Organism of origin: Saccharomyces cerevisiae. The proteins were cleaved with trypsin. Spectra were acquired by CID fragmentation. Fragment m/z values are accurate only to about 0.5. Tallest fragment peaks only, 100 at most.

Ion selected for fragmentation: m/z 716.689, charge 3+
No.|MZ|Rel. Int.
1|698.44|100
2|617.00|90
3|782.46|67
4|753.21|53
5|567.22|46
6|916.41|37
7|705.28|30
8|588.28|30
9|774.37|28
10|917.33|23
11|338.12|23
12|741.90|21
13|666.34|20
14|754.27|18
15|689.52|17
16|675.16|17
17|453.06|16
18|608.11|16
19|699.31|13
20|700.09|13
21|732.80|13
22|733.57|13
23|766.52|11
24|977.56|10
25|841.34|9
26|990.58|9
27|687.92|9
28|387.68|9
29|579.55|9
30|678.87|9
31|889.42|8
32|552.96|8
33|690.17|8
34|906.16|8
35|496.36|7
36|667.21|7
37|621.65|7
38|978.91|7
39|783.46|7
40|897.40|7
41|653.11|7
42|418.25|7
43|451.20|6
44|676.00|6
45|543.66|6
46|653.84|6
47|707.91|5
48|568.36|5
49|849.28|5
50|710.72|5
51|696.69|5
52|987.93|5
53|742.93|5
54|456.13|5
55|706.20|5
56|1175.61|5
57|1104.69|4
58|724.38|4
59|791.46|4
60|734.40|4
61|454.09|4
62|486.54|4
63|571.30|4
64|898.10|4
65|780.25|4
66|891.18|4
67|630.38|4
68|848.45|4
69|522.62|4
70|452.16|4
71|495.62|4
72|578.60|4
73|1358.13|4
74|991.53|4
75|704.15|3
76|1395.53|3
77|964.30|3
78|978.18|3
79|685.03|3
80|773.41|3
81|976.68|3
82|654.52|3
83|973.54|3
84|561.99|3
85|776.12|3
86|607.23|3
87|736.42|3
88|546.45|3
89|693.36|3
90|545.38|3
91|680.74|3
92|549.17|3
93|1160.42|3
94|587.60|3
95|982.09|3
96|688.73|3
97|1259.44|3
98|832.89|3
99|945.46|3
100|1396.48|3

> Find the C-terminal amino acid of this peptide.
The residue is arginine (R).

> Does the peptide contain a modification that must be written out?
Modified: yes (an iTRAQ 8-plex tag on the N-terminus).

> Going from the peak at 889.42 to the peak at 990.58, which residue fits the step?
The difference is 101.16, which corresponds to threonine (T), residue mass 101.05.

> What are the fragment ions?
y2 +YR (338.12), y3 +D (453.06), y4 +N (567.22), y5 +V (666.34), y6 +S (753.21), y7 +Y (916.41), y9 2+ +NQ (579.55), y10 +T (1259.44), y10 2+ (630.38), y11 2+ +D (687.92), b1 +(+304.21)-L (418.25), b4 +GAE (675.16), b5 +V (774.37), b5 2+ (387.68), b6 +D (889.42), b7 +T (990.58), b9 2+ +NQ (617.00), b10 +Y (1395.53), b10 2+ (698.44), b11 2+ +S (741.90), y4-H2O (549.17), y11-H2O 2+ (678.87), b10-H2O 2+ (689.52), b11-H2O 2+ (732.80), b12-H2O 2+ (782.46), y3 isotope (454.09), y4 isotope (568.36), y5 isotope (667.21), b4 isotope (676.00), y6 isotope (754.27), y7 isotope (917.33), b7 isotope (991.53), b10 isotope (1396.48)

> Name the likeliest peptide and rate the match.
1. (+304.21)-LGAEVDTNQYSVNDYR | almost certain, 99%

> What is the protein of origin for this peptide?
ER-derived vesicles protein ERV41 (ERV41, Q04651), residues 248 to 263.